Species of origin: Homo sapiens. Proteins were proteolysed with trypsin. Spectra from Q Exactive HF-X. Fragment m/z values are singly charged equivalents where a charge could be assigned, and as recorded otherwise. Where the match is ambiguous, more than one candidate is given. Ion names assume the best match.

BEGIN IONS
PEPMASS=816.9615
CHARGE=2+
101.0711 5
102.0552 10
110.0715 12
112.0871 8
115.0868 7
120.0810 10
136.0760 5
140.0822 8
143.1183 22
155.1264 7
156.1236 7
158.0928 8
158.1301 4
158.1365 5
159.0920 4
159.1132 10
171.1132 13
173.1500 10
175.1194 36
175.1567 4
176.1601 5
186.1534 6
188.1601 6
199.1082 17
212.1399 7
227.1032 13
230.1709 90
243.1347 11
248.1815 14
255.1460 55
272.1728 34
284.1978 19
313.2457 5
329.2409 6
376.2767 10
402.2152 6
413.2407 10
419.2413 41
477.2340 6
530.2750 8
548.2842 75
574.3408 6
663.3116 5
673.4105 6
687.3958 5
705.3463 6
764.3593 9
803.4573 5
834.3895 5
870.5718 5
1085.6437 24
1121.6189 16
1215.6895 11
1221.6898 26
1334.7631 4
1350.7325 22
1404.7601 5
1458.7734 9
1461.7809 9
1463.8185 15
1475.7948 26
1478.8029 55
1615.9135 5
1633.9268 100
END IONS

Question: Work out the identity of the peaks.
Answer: 102.0552: E immonium, 112.0871: R-NH3 immonium, 120.0810: F immonium, 143.1183: a(2), 158.0928: y(1)-NH3, 171.1132: b(2), 175.1194: y(1), 230.1709: intact tag, 255.1460: y(2)-NH3, 272.1728: y(2), 284.1978: b(3), 402.2152: y(3)-NH3, 413.2407: b(4), 419.2413: y(3), 530.2750: y(4)-H2O, 548.2842: y(4), 574.3408: int(K[+229.1629]TD), 663.3116: y(5), 673.4105: int(VK[+229.1629]TD), 764.3593: y(6), 1085.6437: b(8), 1121.6189: y(7)

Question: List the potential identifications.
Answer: GLIEVK[+229.1629]TDEFPR
Conf.: high, 99%
Alternatives: none